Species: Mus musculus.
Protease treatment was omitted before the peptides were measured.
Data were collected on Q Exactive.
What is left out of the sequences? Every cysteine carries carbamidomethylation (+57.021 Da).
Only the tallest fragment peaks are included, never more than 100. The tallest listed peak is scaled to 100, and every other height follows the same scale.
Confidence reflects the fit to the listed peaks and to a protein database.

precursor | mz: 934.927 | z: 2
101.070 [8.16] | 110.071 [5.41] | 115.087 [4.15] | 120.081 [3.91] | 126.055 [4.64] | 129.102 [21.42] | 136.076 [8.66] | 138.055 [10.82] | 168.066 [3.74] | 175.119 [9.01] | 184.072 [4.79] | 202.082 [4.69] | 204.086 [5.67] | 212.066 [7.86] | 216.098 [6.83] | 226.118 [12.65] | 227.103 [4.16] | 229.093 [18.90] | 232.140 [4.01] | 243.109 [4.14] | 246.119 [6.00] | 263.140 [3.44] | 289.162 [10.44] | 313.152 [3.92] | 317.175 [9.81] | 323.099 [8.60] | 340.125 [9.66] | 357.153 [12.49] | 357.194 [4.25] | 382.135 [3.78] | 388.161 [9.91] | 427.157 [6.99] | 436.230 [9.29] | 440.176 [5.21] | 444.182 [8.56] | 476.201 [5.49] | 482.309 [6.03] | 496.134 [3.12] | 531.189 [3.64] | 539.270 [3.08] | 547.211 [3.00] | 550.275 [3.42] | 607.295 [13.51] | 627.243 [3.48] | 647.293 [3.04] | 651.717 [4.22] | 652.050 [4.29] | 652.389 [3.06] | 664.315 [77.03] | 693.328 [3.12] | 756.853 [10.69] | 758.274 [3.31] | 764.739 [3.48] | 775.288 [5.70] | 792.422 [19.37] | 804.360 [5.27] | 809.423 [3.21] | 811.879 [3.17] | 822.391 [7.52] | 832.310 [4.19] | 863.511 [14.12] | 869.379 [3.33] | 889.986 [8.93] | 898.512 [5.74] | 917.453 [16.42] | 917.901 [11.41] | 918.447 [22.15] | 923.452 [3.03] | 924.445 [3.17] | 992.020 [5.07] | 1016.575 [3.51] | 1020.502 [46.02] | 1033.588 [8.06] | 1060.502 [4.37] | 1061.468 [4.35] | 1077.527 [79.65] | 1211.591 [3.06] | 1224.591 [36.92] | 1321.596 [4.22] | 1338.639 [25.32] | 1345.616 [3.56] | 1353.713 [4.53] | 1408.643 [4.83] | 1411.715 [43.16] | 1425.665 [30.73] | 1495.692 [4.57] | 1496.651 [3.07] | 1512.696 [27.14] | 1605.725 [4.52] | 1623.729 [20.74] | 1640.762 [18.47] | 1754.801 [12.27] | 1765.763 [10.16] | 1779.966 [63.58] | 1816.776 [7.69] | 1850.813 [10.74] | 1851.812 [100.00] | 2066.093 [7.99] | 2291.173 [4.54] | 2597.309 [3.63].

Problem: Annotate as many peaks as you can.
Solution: 175.119 = y1 +R | 232.140 = y2 +G | 289.162 = y3 +G | 436.230 = y4 +F | 550.275 = y5 +N | 607.295 = y6 +G | 664.315 = y7 +G | 923.452 = y9 +MK | 1020.502 = y10 +P | 1077.527 = y11 +G | 539.270 = y11++ | 1224.591 = y12 +F | 1338.639 = y13 +N | 1425.665 = y14 +S | 1512.696 = y15 +S | 756.853 = y15++ | 1640.762 = y16 +Q | 1754.801 = y17 +N | 229.093 = b2 +NN | 357.153 = b3 +Q | 444.182 = b4 +S | 647.293 = y7-NH3 | 1060.502 = y11-NH3 | 1321.596 = y13-NH3 | 1408.643 = y14-NH3 | 1495.692 = y15-NH3 | 1623.729 = y16-NH3 | 811.879 = y16-H2O++ | 212.066 = b2-NH3 | 340.125 = b3-NH3 | 427.157 = b4-NH3 | 627.243 = b6-H2O | 184.072 = int SN-H2O | 202.082 = int SN | 216.098 = int QS | 243.109 = int NQ | 357.194 = int PMK | 101.070 = imm Q | 120.081 = imm F

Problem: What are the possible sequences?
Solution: NNQSSNFGPMKGGNFGGR
Conf.: 99%

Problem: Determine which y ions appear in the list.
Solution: y1, y2, y3, y4, y5, y6, y7, y9, y10, y11, y12, y13, y14, y15, y16 and y17.

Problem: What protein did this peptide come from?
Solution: Heterogeneous nuclear ribonucleoprotein A1 (Hnrnpa1, P49312), residues 267 to 284.

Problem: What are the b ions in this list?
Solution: b2, b3 and b4.